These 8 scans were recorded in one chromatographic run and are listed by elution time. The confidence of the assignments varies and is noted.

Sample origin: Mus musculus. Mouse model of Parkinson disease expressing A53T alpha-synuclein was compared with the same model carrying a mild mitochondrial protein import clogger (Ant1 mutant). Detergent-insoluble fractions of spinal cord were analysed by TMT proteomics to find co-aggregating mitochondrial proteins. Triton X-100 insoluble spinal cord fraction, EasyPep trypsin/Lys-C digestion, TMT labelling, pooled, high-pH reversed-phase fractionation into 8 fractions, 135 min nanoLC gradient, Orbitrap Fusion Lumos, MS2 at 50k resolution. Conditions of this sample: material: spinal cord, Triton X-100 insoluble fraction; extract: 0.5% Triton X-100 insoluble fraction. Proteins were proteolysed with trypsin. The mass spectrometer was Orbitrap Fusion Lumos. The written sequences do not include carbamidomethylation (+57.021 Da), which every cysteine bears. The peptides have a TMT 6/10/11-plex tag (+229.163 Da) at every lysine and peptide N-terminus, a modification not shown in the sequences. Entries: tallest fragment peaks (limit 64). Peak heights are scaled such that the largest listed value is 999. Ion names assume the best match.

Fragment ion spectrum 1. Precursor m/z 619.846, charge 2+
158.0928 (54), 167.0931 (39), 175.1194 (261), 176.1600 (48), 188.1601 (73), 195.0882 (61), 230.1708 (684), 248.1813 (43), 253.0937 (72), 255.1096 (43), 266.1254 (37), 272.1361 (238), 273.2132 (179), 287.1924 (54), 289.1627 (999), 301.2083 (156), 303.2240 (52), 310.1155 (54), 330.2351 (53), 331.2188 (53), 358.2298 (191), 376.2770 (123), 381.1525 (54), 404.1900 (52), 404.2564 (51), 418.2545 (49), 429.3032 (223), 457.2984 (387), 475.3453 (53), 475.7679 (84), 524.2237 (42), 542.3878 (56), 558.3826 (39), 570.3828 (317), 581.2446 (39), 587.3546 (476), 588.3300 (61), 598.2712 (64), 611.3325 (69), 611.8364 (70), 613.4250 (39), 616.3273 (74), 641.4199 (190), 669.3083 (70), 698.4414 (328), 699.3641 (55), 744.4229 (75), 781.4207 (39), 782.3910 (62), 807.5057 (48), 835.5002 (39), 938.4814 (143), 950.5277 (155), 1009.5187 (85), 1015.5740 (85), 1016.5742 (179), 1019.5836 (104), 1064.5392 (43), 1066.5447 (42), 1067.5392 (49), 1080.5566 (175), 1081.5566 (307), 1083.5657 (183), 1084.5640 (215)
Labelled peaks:
158.0928	y(1)-NH3
167.0931	int GH-CO
175.1194	y(1)
195.0882	int GH
230.1708	cleaved tag
253.0937	int HD
266.1254	int AGH
272.1361	y(2)-NH3
273.2132	a(1)
289.1627	y(2)
301.2083	b(1)
310.1155	int GHD
330.2351	a(2)
358.2298	b(2)
381.1525	int AGHD
404.1900	y(3)
418.2545	b(7)++
429.3032	a(3)
457.2984	b(3)
475.7679	b(8)++
524.2237	y(4)-NH3
542.3878	a(4)
570.3828	b(4)
581.2446	y(5)-NH3
598.2712	y(5)
611.3325	prec-NH3++
611.8364	prec-NH3++ isotope
613.4250	a(5)
641.4199	b(5)
669.3083	y(6)
698.4414	b(6)
782.3910	y(7)
807.5057	a(7)
835.5002	b(7)
938.4814	y(9)
950.5277	b(8)
Best candidate: AGVLAGHDNR
Estimated confidence: 99%
Could also be: none

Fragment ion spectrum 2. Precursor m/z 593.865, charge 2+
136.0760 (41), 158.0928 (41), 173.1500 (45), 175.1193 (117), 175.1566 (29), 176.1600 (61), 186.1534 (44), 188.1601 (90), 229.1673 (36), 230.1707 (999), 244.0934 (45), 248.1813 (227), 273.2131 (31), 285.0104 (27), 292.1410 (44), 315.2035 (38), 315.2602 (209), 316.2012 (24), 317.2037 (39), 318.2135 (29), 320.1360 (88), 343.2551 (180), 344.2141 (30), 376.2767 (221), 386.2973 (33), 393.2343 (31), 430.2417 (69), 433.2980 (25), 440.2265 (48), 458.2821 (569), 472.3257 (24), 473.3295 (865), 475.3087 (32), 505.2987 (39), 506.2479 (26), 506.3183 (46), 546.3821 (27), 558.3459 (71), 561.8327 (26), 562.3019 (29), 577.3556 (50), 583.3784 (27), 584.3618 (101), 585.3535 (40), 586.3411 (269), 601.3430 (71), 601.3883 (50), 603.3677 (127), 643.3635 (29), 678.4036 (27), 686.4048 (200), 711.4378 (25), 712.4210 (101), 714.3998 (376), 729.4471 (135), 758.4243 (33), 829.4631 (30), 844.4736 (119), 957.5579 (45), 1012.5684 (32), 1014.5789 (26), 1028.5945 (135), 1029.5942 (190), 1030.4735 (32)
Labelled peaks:
230.1707	cleaved tag
376.2767	y(1)
473.3295	y(2)
558.3459	a(3)
583.3784	y(4)-H2O
584.3618	y(4)-NH3
585.3535	prec-NH3++
586.3411	b(3)
601.3883	y(4)
643.3635	b(4)
686.4048	a(5)
714.3998	b(5)
Best candidate: ENLGAPK
Estimated confidence: 50%
Could also be: none

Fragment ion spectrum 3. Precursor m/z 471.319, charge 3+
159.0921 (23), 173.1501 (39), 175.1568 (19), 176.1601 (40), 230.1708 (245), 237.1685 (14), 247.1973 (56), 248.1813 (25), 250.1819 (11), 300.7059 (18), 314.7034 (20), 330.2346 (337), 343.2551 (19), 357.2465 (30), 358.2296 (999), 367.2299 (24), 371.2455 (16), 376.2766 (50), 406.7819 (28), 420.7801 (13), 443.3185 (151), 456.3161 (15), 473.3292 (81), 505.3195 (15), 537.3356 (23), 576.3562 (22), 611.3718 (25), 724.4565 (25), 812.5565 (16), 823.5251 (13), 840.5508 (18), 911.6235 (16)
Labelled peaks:
230.1708	cleaved tag
237.1685	y(2)++
250.1819	b(2)++
314.7034	b(3)++
343.2551	b(1)
371.2455	b(4)++
376.2766	y(1)
420.7801	b(5)++
473.3292	y(2)
611.3718	b(3)-NH3
724.4565	b(4)-NH3
812.5565	a(5)
823.5251	b(5)-NH3
840.5508	b(5)
Best candidate: LRELVVPK
Estimated confidence: 90%
Could also be: none

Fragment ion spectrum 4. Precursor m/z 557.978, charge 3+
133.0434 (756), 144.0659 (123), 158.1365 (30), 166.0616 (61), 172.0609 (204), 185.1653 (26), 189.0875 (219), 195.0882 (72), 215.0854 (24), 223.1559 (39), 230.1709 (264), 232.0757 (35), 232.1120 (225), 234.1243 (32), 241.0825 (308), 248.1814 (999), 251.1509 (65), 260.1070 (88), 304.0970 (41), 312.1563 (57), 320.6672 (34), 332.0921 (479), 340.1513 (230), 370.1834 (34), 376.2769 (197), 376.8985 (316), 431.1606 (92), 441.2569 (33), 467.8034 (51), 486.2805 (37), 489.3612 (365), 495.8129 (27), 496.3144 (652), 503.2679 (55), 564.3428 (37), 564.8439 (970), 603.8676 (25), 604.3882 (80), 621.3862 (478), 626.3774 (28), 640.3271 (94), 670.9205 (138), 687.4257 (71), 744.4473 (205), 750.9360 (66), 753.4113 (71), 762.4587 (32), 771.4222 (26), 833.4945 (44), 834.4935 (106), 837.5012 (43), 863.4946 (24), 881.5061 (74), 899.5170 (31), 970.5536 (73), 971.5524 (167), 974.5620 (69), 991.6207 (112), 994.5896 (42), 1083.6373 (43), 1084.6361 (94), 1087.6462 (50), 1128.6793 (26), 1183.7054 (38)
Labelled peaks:
230.1709	cleaved tag
376.2769	y(1)
486.2805	y(6)++
489.3612	y(2)
834.4935	y(5)
971.5524	y(6)
1084.6361	y(7)
Best candidate: GEGDLHTPM[+15.9949]LK
Estimated confidence: 90%
Could also be: none

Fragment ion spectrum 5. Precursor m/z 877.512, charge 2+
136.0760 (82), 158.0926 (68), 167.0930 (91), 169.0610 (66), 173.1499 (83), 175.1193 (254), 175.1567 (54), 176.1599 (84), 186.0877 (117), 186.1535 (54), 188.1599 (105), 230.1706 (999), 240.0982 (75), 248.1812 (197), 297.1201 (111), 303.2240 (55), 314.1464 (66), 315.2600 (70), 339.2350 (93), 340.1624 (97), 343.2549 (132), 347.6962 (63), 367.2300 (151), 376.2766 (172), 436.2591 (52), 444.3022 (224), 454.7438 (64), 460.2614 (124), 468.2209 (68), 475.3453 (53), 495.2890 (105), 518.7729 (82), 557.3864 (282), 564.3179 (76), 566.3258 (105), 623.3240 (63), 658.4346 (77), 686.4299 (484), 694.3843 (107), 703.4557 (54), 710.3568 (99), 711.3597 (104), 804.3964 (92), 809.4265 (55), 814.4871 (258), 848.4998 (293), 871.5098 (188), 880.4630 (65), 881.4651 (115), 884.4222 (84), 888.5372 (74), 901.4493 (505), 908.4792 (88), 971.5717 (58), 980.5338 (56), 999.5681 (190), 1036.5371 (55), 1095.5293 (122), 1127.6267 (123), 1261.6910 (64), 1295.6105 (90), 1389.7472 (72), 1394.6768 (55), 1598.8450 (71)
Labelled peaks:
136.0760	imm(Y)
230.1706	cleaved tag
303.2240	a(1)
376.2766	y(1)
460.2614	b(2)
475.3453	y(2)
623.3240	b(3)
710.3568	b(4)
809.4265	b(5)
880.4630	b(6)
Best candidate: TEYSVAVQTAVK
Estimated confidence: 90%
Could also be: none

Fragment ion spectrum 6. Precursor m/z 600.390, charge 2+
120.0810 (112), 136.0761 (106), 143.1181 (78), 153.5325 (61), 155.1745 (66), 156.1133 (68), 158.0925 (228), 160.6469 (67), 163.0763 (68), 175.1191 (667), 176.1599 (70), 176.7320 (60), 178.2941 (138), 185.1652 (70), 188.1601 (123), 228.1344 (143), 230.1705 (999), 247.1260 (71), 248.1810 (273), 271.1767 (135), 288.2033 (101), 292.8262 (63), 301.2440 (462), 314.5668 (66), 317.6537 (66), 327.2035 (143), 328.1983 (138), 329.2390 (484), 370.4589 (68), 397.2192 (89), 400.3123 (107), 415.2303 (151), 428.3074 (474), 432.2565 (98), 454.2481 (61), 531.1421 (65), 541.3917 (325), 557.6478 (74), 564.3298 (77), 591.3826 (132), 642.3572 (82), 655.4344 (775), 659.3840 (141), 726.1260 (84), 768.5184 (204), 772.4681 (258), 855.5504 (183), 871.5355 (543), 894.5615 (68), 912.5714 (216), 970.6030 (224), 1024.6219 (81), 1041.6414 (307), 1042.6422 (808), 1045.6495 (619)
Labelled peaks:
158.0925	y(1)-NH3
175.1191	y(1)
228.1344	int IN
230.1705	cleaved tag
271.1767	y(2)-NH3
288.2033	y(2)
301.2440	a(1)
327.2035	int VIN
328.1983	y(3)-NH3
329.2390	b(1)
400.3123	a(2)
415.2303	y(4)-NH3
428.3074	b(2)
432.2565	y(4)
541.3917	b(3)
591.3826	prec-H2O++
642.3572	y(6)-NH3
655.4344	b(4)
659.3840	y(6)
768.5184	b(5)
772.4681	y(7)
855.5504	b(6)
871.5355	y(8)
894.5615	b(7)-H2O
912.5714	b(7)
Best candidate: VVINISGLR
Estimated confidence: 99%
Could also be: none

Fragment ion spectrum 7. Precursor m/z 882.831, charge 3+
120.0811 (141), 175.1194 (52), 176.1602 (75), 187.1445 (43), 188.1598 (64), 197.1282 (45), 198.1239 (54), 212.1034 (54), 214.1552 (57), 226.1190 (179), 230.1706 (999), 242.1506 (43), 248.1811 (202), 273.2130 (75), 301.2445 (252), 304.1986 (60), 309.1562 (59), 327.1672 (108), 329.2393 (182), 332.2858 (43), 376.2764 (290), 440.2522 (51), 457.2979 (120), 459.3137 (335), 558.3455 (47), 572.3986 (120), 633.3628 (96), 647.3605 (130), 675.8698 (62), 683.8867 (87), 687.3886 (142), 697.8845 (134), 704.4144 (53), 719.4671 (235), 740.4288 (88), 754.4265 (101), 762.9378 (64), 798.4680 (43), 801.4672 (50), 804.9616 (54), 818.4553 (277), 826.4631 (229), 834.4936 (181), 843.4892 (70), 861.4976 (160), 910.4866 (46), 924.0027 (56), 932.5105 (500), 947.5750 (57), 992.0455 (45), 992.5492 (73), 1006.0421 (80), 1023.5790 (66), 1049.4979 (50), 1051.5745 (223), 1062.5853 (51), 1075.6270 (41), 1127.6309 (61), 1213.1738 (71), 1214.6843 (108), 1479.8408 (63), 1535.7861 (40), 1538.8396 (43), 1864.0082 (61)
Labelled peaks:
120.0811	imm(F)
230.1706	cleaved tag
301.2445	a(1)
309.1562	int PQT-H2O
327.1672	int PQT
329.2393	b(1)
376.2764	y(1)
440.2522	int PQTL
457.2979	b(2)
459.3137	y(2)-CH4SO
558.3455	b(3)
572.3986	y(3)-CH4SO
647.3605	b(9)++
687.3886	b(4)
697.8845	b(10)++
719.4671	y(4)-CH4SO
754.4265	b(11)++
818.4553	b(12)++
826.4631	b(5)-NH3
834.4936	y(5)-CH4SO
843.4892	b(5)
861.4976	prec-CH4SO+++
924.0027	b(14)-NH3++
932.5105	b(14)++
947.5750	y(6)-CH4SO
1006.0421	b(15)++
1051.5745	b(7)-NH3
1062.5853	b(16)++
1864.0082	b(14)
Best candidate: VQTERPQPQTLQLDFLM[+15.9949]K
Estimated confidence: 99%
Could also be: none

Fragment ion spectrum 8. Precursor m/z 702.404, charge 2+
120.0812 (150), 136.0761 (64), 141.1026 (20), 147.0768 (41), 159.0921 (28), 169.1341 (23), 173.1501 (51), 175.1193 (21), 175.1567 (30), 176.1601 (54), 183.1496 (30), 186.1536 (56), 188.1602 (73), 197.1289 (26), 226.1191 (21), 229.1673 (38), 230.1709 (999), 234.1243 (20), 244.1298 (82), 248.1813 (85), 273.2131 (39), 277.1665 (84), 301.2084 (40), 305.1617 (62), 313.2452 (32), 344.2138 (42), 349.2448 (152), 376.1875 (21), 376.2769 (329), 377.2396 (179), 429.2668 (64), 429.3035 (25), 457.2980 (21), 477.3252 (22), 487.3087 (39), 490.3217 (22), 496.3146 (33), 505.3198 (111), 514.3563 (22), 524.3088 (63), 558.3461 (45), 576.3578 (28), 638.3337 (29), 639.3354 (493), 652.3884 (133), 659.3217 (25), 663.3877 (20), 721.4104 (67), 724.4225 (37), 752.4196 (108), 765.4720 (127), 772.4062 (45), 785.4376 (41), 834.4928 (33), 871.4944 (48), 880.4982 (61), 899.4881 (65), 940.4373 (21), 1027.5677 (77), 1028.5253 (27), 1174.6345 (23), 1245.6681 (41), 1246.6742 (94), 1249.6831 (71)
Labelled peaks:
120.0812	imm(F)
230.1709	cleaved tag
349.2448	a(1)
376.1875	int FDL
376.2769	y(1)
377.2396	b(1)
487.3087	y(2)-H2O
496.3146	a(2)
505.3198	y(2)
524.3088	b(2)
639.3354	b(3)
652.3884	y(3)
724.4225	a(4)
752.4196	b(4)
765.4720	y(4)
871.4944	a(5)
880.4982	y(5)
899.4881	b(5)
1027.5677	y(6)
1028.5253	b(6)
Best candidate: FFDLFEK
Estimated confidence: 99%
Could also be: none